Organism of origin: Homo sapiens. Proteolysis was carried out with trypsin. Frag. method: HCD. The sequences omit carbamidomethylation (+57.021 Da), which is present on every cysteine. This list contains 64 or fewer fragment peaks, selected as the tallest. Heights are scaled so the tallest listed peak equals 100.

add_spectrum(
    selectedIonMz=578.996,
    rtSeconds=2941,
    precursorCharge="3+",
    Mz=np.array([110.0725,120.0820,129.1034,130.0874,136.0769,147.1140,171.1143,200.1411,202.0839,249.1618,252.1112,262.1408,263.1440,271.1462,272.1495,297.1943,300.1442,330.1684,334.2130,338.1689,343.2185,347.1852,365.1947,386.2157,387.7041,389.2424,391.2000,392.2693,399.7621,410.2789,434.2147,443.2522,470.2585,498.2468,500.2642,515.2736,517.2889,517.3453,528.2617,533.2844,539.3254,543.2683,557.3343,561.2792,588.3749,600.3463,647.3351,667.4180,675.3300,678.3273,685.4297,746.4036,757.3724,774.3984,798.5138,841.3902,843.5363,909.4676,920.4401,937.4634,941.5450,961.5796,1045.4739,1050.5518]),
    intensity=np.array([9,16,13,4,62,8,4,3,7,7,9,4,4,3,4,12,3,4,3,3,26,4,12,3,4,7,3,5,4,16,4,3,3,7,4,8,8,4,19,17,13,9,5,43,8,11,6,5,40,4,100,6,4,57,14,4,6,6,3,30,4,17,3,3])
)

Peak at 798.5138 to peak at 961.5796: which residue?
The distance between the peaks is 163.0658, which fits the residue mass of tyrosine (Y), 163.0633.

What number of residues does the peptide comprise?
Its length is 14 residues.

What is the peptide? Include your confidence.
HNLYFVYLPAKLEK, probability 99%

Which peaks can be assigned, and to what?
110.0725 [imm. H] | 120.0820 [imm. F] | 129.1034 [y1-H2O] | 130.0874 [y1-NH3] | 136.0769 [imm. Y] | 147.1140 [y1] | 200.1411 [int(AK)] | 252.1112 [b2] | 297.1943 [int(PAK)] | 334.2130 [y6-H2O(2+)] | 338.1689 [b5(2+)] | 343.2185 [y6(2+)] | 347.1852 [b3-H2O] | 365.1947 [b3] | 387.7041 [b6(2+)] | 389.2424 [y3] | 391.2000 [int(NLY)] | 399.7621 [y7(2+)] | 410.2789 [int(LPAK)] | 500.2642 [a4] | 528.2617 [b4] | 539.3254 [int(PAKLE)] | 588.3749 [y5] | 647.3351 [a5] | 667.4180 [y6-H2O] | 675.3300 [b5] | 685.4297 [y6] | 746.4036 [a6] | 757.3724 [b6-NH3] | 774.3984 [b6] | 798.5138 [y7] | 909.4676 [a7] | 920.4401 [b7-NH3] | 937.4634 [b7] | 961.5796 [y8] | 1050.5518 [b8]

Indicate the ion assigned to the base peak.
Identity of m/z 685.4297: y6 - the last 6 residues (PAKLEK), charge 1+.